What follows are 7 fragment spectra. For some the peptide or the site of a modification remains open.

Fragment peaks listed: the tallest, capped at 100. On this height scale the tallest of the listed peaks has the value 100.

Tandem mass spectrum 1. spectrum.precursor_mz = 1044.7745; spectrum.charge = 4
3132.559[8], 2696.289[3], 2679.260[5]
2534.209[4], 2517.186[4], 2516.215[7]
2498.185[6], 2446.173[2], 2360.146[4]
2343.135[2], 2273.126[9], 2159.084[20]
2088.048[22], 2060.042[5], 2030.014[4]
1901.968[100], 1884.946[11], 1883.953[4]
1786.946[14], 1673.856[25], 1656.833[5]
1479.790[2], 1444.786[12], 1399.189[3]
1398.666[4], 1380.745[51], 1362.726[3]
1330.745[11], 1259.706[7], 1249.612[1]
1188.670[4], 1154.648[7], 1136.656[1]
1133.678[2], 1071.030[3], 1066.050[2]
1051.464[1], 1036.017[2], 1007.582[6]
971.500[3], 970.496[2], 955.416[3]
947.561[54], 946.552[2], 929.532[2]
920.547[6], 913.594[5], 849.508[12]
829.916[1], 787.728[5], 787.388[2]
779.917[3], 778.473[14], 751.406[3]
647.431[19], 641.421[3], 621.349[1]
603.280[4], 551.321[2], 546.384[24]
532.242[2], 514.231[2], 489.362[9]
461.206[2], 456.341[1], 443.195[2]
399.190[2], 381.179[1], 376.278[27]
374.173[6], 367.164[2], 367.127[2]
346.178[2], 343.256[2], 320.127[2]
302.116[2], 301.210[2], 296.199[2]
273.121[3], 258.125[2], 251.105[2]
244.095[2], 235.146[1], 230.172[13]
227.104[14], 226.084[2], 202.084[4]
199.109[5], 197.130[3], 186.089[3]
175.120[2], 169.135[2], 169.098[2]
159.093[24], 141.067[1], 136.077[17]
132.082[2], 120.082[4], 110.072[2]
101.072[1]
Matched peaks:
y1 +K[TMT6plex] 376.278
y2 +L 489.362
y3 +G 546.384
y4 +T 647.431
y5 +M 778.473
y6 +A 849.508
y7 +A 920.547
y8 +S 1007.582
y9 +F 1154.648
y11 +PE 1380.745
b1 +[TMT6plex]-A 301.210
b5 947.561
b7^2 +PG 551.321
b8 +S 1188.670
b9 +A 1259.706
b10 +A 1330.745
b11 +N 1444.786
b12^2 +G 751.406
b13^2 +G 779.917
b14 +D 1673.856
b15 +L 1786.946
b16 +D 1901.968
b17 +W 2088.048
b18 +A 2159.084
b19 +N 2273.126
b20 +S 2360.146
b22 +SS 2534.209
y11-H2O 1362.726
b9-H2O^2 621.349
b14-NH3 1656.833
b16-H2O 1883.953
b16-NH3 1884.946
b17-NH3^2 1036.017
b20-NH3 2343.135
b22-H2O 2516.215
b22-NH3 2517.186
b23-H2O 2679.260
a17 2060.042
int. VP-CO 169.135
int. AN 186.089
int. VP 197.130
int. PE-CO 199.109
int. NS 202.084
int. PE 227.104
int. SY 251.105
int. WA 258.125
int. ANS 273.121
int. DW 302.116
int. PEF 374.173
int. PEFS 461.206
int. PEFSA 532.242
int. PEFSAA 603.280
immonium F 120.082
immonium Y 136.077
immonium W 159.093
tag ion 230.172
Best candidate: [TMT6plex]-ASSK[TMT6plex]DPGSAANGGDLDWANSSSYVPEFSAAMTGLK[TMT6plex]
Chance of being right: 99%
Formula: C173[13C]12H286N43[15N]3O61S

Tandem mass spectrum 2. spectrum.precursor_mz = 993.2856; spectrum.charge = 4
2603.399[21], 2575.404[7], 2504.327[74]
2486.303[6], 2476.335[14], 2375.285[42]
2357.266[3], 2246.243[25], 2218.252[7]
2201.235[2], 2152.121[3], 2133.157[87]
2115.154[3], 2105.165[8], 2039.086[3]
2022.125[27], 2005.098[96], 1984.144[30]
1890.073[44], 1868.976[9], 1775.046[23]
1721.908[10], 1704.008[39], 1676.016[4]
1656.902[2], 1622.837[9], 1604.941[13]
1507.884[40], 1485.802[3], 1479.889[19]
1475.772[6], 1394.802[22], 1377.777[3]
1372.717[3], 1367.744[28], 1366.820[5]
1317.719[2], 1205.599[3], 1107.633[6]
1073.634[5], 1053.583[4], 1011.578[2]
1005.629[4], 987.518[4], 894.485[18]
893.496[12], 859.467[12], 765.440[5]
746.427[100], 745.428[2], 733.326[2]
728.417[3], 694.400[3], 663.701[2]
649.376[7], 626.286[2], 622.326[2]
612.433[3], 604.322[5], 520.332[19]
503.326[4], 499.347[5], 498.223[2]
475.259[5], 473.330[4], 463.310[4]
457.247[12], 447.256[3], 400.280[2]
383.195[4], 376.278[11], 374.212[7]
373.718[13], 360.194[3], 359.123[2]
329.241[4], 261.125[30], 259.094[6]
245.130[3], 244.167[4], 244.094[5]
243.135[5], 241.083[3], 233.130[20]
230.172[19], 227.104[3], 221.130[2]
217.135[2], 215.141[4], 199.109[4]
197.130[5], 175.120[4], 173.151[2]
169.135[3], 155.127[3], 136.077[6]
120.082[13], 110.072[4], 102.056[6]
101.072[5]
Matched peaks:
y1 +K[TMT6plex] 376.278
y2 +S 463.310
y3 +G 520.332
y4 +E 649.376
y5 +P 746.427
y5^2 373.718
y6 +F 893.496
y6^2 447.256
y8 +IT 1107.633
y10 +PY 1367.744
b4 1005.629
b7 +QFN 1394.802
b8 +L 1507.884
b9 +P 1604.941
b10 +V 1704.008
b11 +A 1775.046
b12 +D 1890.073
b13 +D 2005.098
b14 +Q 2133.157
b15 +L 2246.243
b16 +E 2375.285
b17 +E 2504.327
b18 +V 2603.399
y5-H2O 728.417
b7-NH3 1377.777
b14-H2O 2115.154
b16-H2O 2357.266
b17-H2O 2486.303
a8 1479.889
a10 1676.016
a14 2105.165
a15 2218.252
a17 2476.335
a18 2575.404
int. PV-CO 169.135
int. PV 197.130
int. PE-CO 199.109
int. IT 215.141
int. FP-CO 217.135
int. PE 227.104
int. PY-CO 233.130
int. EE-H2O 241.083
int. LE 243.135
int. DQ 244.094
int. FP 245.130
int. EE 259.094
int. PY 261.125
int. DDQ 359.123
int. VPY 360.194
int. PYI 374.212
int. PVAD 383.195
int. PYIT 475.259
int. PVADD 498.223
int. PYITF 622.326
immonium Q 101.072
immonium E 102.056
immonium F 120.082
immonium Y 136.077
tag ion 230.172
Best candidate: [TMT6plex]-K[TMT6plex]FRDQFNLPVADDQLEEVPYITFPEGSK[TMT6plex]
Chance of being right: 50%
Not ruled out: [TMT6plex]-K[TMT6plex]FRDQFNIPVADDQLEEVPYITFPEGSK[TMT6plex], probability 50%

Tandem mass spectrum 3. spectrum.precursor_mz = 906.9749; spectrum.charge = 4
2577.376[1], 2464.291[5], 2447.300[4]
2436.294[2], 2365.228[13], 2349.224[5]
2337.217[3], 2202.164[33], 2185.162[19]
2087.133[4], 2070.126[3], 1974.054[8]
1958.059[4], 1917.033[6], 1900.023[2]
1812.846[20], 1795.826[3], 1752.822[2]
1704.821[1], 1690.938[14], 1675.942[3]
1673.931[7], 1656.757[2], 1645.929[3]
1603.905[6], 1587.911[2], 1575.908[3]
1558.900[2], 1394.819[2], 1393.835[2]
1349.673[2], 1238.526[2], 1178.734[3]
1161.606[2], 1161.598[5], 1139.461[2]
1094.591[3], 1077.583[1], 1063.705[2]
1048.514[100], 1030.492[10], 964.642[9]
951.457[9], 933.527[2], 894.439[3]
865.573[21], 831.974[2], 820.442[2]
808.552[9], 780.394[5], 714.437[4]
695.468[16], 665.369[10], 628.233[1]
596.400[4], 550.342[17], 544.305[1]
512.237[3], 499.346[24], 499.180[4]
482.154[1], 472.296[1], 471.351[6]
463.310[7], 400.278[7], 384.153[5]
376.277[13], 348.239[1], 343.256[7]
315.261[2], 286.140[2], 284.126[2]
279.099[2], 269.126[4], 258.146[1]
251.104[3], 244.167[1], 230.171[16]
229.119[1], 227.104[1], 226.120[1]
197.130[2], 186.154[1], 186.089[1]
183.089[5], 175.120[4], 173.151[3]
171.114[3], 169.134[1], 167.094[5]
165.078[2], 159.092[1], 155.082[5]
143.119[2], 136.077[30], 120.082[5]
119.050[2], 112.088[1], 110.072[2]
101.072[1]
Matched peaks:
y1 +R 175.120
b1 +[TMT6plex]-L 343.256
b2 +G 400.278
b3 +V 499.346
b4 +P 596.400
b5 +V 695.468
a1 315.261
a3 471.351
immonium Q 101.072
immonium H 110.072
immonium R-NH3 112.088
immonium Y 136.077
tag ion 230.171
Best candidate: [TMT6plex]-LGVPVSGM[Oxidation]RQVVAVGLNYRAHAEEANM[Oxidation]EIPR
Chance of being right: 40%
Not ruled out: [TMT6plex]-LGVPVLSMAHAMRDGSQVLRVAAPMMAEVAMR with an M+1 precursor, probability 20%; other, probability 40%

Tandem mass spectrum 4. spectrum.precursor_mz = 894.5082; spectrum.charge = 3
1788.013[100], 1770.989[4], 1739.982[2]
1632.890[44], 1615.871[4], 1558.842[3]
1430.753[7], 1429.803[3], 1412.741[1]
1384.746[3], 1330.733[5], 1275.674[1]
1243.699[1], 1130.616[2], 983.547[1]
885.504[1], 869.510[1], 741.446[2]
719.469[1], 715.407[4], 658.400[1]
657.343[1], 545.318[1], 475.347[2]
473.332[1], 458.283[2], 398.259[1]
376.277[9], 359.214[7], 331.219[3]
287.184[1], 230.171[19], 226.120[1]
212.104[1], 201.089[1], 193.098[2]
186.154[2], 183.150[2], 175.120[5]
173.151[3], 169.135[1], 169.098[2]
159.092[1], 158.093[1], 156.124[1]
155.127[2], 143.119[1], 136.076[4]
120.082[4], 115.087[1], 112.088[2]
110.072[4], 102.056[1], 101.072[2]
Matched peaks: -
Best candidate: unknown

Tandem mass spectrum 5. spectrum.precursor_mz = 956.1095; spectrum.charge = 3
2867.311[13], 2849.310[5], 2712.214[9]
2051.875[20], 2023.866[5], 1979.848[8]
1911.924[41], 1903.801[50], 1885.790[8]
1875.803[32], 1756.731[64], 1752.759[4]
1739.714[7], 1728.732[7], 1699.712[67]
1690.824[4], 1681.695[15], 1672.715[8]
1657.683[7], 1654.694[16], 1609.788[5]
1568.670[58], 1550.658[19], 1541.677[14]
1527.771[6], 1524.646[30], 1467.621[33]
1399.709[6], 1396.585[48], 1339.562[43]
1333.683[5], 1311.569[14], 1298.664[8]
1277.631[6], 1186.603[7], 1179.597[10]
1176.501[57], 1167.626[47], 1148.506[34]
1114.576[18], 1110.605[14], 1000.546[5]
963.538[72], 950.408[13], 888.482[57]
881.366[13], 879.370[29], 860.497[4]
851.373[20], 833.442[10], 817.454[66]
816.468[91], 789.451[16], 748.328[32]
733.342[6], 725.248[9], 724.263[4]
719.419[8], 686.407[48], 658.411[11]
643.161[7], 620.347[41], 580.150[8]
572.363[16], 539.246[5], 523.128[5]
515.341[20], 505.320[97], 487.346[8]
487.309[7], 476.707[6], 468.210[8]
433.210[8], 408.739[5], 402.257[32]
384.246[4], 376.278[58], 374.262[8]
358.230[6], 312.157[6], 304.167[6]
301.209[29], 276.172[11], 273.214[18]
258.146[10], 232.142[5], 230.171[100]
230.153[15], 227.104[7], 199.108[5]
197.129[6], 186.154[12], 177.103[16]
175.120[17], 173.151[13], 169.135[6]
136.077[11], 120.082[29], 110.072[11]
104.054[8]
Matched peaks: -
Best candidate: none found

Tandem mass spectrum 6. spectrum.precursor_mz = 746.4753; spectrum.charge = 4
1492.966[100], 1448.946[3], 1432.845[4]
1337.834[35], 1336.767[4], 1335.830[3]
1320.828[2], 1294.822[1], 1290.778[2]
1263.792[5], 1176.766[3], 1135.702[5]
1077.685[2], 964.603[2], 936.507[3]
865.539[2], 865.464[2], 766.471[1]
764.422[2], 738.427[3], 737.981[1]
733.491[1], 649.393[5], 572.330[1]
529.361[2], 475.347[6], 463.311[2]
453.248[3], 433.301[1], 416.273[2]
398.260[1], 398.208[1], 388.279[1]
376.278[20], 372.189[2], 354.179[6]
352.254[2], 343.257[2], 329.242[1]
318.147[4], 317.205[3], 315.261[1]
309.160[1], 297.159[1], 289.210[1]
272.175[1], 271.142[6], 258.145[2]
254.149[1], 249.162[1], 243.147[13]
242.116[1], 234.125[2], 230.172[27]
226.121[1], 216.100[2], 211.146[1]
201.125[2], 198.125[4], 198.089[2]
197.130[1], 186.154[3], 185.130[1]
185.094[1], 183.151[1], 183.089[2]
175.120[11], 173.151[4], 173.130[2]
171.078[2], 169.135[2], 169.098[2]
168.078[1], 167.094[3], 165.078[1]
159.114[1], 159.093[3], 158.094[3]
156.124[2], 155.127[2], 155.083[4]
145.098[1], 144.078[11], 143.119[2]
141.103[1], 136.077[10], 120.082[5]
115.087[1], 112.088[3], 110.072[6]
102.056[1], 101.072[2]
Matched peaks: -
Best candidate: not identified

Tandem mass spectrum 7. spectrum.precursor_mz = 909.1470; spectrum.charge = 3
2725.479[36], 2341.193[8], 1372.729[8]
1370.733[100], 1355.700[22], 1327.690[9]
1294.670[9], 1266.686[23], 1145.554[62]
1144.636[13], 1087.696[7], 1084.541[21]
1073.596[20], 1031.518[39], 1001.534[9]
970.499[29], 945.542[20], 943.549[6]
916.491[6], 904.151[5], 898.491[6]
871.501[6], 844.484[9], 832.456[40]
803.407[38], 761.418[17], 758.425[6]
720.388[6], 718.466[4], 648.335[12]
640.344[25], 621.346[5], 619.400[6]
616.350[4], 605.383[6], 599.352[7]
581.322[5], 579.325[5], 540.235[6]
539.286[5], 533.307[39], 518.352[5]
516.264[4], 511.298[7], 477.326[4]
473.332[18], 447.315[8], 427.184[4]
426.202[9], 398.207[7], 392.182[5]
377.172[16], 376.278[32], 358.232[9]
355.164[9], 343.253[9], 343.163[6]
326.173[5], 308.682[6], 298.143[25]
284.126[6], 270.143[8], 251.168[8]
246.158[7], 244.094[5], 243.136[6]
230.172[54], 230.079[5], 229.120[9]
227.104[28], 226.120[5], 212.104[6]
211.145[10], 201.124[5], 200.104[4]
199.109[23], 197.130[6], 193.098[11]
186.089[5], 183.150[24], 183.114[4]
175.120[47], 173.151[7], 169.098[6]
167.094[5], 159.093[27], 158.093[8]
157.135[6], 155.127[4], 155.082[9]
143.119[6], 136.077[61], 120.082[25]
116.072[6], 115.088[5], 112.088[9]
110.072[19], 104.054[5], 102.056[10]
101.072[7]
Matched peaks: -
Best candidate: no reliable match

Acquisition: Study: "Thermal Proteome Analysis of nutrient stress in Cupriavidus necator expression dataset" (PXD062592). Sampled organism(s): Cupriavidus necator H16. The proteins were cleaved with trypsin. Instrument for these spectra: Q Exactive. Fragment m/z values are singly charged equivalents where a charge could be assigned, and as recorded otherwise.